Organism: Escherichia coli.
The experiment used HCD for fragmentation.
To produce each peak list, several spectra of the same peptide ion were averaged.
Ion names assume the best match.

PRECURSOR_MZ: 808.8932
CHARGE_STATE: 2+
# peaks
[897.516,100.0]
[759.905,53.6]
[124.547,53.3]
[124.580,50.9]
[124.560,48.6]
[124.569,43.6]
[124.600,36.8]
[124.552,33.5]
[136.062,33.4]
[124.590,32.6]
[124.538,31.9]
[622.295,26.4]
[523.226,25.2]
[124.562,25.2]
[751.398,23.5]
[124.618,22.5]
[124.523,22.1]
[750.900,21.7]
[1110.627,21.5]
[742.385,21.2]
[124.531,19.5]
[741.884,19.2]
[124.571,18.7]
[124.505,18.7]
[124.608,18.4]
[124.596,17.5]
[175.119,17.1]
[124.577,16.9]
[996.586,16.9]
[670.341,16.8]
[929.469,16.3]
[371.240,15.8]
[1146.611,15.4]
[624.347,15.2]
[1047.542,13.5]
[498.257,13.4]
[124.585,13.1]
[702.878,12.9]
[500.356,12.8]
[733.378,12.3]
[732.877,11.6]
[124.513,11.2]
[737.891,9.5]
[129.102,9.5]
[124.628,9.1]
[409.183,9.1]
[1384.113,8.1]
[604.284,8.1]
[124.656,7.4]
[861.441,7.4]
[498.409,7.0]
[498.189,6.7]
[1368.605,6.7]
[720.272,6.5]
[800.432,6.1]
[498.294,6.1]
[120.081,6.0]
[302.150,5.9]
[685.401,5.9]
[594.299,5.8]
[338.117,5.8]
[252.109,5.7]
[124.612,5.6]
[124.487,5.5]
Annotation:
175.119: y1 +R
500.356: y4 +LVL
897.516: y8
996.586: y9 +V
1110.627: y10 +N
624.347: y11^2+ +H
720.272: b6
409.183: b4-H3PO4
523.226: b5-H3PO4
622.295: b6-H3PO4
759.905: prec-H3PO4^2+
Putative IDs: {"S[+79.9663]TTHNVPQGDLVLR": 0.75, "STT[+79.9663]HNVPQGDLVLR": 0.15, "ST[+79.9663]THNVPQGDLVLR": 0.05}
From protein: Acyl-CoA thioester hydrolase YciA (yciA, P0A8Z0)